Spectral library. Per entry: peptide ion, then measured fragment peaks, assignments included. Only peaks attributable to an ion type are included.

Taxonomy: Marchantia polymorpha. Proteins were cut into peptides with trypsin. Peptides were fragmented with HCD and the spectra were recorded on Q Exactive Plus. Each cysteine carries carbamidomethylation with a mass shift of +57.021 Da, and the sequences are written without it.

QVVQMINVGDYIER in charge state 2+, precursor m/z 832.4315
101.071	18 (a1)
136.075	18 (imm(Y))
175.118	27 (y1)
200.139	72 (a2)
210.123	20 (b2-H2O)
211.108	11 (b2-NH3)
228.133	100 (b2)
309.191	16 (b3-H2O)
310.173	17 (b3-NH3)
327.201	35 (b3)
359.172	11 (int. VQM)
373.190	7 (int. QMI)
437.251	10 (b4-H2O)
438.233	45 (b4-NH3)
455.263	11 (b4)
568.292	7 (b5-H2O)
569.272	24 (b5-NH3)
580.306	34 (y4)
586.302	14 (b5)
660.325	7 (y11-H2O^2+)
752.354	66 (y6)
823.419	67 (parent-H2O^2+)
851.421	27 (y7)
948.445	9 (y8-NH3)
965.464	94 (y8)
1078.548	71 (y9)
1209.589	69 (y10)
1319.642	7 (y11-H2O)
1320.621	15 (y11-NH3)
1337.646	65 (y11)
1436.715	64 (y12)
Conf.: 99%

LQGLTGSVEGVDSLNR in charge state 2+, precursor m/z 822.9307
101.071	4 (imm(Q))
175.118	10 (y1)
186.087	6 (int. QG)
214.154	4 (a2)
215.138	4 (int. LT)
225.122	18 (b2-NH3)
242.149	64 (b2)
254.149	5 (int. GLT-H2O)
272.160	8 (int. GLT)
282.144	5 (b3-NH3)
289.161	8 (y2)
299.171	82 (b3)
384.260	28 (a4)
400.218	6 (int. QGLT)
412.255	12 (b4)
489.276	35 (y4)
495.293	6 (b5-H2O)
513.303	4 (b5)
604.304	24 (y5)
608.299	4 (y12-H2O^2+)
693.354	9 (y14-H2O^2+)
703.376	6 (y6)
757.384	12 (y15-H2O^2+)
760.393	49 (y7)
813.925	10 (parent-H2O^2+)
871.427	5 (y8-H2O)
889.435	54 (y8)
988.504	28 (y9)
1075.536	25 (y10)
1132.555	82 (y11)
1215.596	6 (y12-H2O)
1233.604	100 (y12)
1346.690	12 (y13)
1385.687	6 (y14-H2O)
1403.710	86 (y14)
Conf.: 99%

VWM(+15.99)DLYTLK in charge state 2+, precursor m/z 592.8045
129.102	22 (y1-H2O)
130.086	14 (y1-NH3)
136.075	25 (imm(Y))
147.112	36 (y1)
159.091	39 (imm(W))
258.160	62 (a2)
260.196	11 (y2)
286.154	38 (b2)
361.243	26 (y3)
524.306	18 (y4)
534.756	43 (y8-NH3^2+)
543.269	33 (y8^2+)
637.389	22 (y5)
752.417	45 (y6)
835.453	65 (y7-CH4SO)
899.451	100 (y7)
1021.527	17 (y8-CH4SO)
1085.531	20 (y8)
Conf.: 99%